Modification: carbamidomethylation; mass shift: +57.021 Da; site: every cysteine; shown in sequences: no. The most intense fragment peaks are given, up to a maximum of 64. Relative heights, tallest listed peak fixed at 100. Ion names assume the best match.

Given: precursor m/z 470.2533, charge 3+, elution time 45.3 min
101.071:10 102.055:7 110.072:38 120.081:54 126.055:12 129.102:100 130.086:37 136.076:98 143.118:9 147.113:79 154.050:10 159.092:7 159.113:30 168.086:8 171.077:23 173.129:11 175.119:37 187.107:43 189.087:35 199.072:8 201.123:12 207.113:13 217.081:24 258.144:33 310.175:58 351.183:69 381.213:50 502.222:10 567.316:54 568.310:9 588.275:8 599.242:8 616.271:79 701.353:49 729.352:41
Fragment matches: 147.113 is y1 +K | 310.175 is y2 +Y | 381.213 is y3 +A | 567.316 is y5 +SV | 217.081 is b2 +SE | 502.222 is b4 +ER | 616.271 is b5 +N | 729.352 is b6 +L | 129.102 is y1-H2O | 130.086 is y1-NH3 | 199.072 is b2-H2O | 599.242 is b5-NH3 | 189.087 is a2 | 588.275 is a5 | 701.353 is a6 | 159.113 is SV-CO internal | 173.129 is LS-CO internal | 187.107 is SV internal | 201.123 is LS internal | 258.144 is SVA internal | 102.055 is imm. E | 136.076 is imm. Y
Likeliest peptide: SEERNLLSVAYK
Match confidence: 99%
Formula: C61H101N17O21
Calculated mass: 1407.7358 Da
Error: +1.6 ppm
Matched intensity: 74%
Cleavages seen: 8 of 11
Protein match: 14-3-3 domain-containing protein (DPMN_062437, A0A9D4C8W1)
Position in protein: 40-51
Measured neutral mass: 1407.738 Da

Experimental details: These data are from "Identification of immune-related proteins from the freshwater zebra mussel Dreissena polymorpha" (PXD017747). The sample comes from Dreissena polymorpha. Proteolytic enzyme: trypsin. The mass spectrometer used for acquisition was Q Exactive HF.